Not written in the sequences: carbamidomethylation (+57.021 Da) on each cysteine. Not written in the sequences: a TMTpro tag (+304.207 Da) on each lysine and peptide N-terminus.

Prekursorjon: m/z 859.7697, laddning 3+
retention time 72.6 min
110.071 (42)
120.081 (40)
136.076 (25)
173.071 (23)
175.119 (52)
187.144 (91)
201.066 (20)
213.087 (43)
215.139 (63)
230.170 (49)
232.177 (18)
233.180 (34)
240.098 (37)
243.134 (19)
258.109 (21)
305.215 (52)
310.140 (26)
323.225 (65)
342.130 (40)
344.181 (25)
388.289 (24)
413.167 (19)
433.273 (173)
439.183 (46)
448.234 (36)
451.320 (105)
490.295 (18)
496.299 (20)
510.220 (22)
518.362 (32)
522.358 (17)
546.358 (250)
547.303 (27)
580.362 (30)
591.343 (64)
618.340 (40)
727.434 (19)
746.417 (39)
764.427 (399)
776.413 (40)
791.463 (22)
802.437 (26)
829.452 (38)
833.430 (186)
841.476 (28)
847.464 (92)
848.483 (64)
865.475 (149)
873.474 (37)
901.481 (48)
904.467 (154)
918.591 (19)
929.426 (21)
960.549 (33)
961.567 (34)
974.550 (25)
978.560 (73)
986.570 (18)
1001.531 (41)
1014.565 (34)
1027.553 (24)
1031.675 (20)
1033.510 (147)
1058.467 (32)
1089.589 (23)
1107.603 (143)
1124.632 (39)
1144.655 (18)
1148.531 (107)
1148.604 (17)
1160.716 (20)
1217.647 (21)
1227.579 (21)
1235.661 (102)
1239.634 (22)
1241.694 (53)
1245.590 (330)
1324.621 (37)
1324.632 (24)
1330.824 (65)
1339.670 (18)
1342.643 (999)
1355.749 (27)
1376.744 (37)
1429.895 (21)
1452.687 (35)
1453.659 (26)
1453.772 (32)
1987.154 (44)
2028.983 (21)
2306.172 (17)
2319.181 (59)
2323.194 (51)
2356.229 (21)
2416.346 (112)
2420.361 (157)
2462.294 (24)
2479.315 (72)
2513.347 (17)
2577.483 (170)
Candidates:
* QIW[+31.9898]TLEQPPDEAGSAAVCLR | good
Calculated monoisotopic mass: 2576.2865 Da
Error: +0.3 ppm
Matched intensity: 64%
Backbone bonds with an ion: 17 of 19
Protein: Fascin (Fscn1, P85845)
Species: Rattus norvegicus
Observed mass: 2576.287 Da
Assignments: 175.119 [y1], 187.144 [int TL-CO], 213.087 [int PD], 215.139 [int TL], 240.098 [int EQ-H2O], 243.134 [int LE], 258.109 [int EQ], 305.215 [cleaved tag], 310.140 [int PPD], 342.130 [int PDE], 344.181 [int TLE], 413.167 [int PDEA], 433.273 [b1], 439.183 [int PPDE], 448.234 [y3], 510.220 [int PPDEA], 518.362 [a2], 546.358 [b2], 547.303 [y4], 618.340 [y5], 746.417 [b3-H2O], 764.427 [b3], 776.413 [y7], 833.430 [y8], 847.464 [b4-H2O], 865.475 [b4], 904.467 [y9], 960.549 [b5-H2O], 978.560 [b5], 1033.510 [y10], 1089.589 [b6-H2O], 1107.603 [b6], 1148.531 [y11], 1217.647 [b7-H2O], 1227.579 [y12-H2O], 1235.661 [b7], 1245.590 [y12], 1324.632 [y13-H2O], 1342.643 [y13], 1452.687 [y14-H2O]

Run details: The sample was obtained from Rattus norvegicus. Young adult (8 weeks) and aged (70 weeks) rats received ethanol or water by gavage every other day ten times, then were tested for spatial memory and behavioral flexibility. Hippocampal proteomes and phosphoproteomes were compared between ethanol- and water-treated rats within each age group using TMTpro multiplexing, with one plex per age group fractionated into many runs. The sample: material: hippocampus; time: aged (70 weeks old at start); tmt mix: ethanol gavage and water gavage rats; fraction: 18. Proteins were proteolysed with trypsin. The measurements were made on Q Exactive HF.